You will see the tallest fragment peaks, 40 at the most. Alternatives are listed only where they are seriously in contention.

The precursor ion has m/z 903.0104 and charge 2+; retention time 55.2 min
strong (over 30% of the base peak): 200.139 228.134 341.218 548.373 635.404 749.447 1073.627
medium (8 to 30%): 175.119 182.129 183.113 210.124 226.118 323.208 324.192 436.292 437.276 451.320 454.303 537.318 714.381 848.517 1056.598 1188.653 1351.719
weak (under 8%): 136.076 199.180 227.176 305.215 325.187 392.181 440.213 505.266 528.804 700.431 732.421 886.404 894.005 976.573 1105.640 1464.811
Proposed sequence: QVLLYDPQVNSPK[TMTpro] - 99%
Chemical formula: C76[13C]7H134N18[15N]2O24; Intensity explained: 92%; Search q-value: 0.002; Protein match: Cullin-5 (Cul5, Q9D5V5); Protein positions: 646-658; Precursor neutral mass: 1804.006 Da
Annotation:
| m/z | ion |
|---|---|
| 136.076 | Y immonium |
| 199.180 | int(LL-CO) |
| 200.139 | a2+ |
| 210.124 | b2-H2O+ |
| 226.118 | int(PQ) |
| 227.176 | int(LL) |
| 228.134 | b2+ |
| 305.215 | intact tag |
| 323.208 | b3-H2O+ |
| 324.192 | b3-NH3+ |
| 325.187 | int(PQV) |
| 341.218 | b3+ |
| 392.181 | int(LYD) |
| 436.292 | b4-H2O+ |
| 437.276 | b4-NH3+ |
| 440.213 | int(DPQV) |
| 451.320 | y1+ |
| 454.303 | b4+ |
| 505.266 | int(LLYD) |
| 528.804 | y7-NH3++ |
| 537.318 | y7++ |
| 548.373 | y2+ |
| 635.404 | y3+ |
| 714.381 | b6-H2O+ |
| 732.421 | y4-NH3+ |
| 749.447 | y4+ |
| 848.517 | y5+ |
| 894.005 | precursor-H2O++ |
| 976.573 | y6+ |
| 1056.598 | y7-NH3+ |
| 1073.627 | y7+ |
| 1188.653 | y8+ |
| 1351.719 | y9+ |
| 1464.811 | y10+ |

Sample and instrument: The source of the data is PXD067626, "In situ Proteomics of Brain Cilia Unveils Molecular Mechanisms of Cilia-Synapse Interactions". The analysed material came from Mus musculus. Recorded for this sample: extract: streptavidin-enriched biotinylated proteins; fraction: fraction 5. The protease here was trypsin. The spectra were recorded with HCD fragmentation.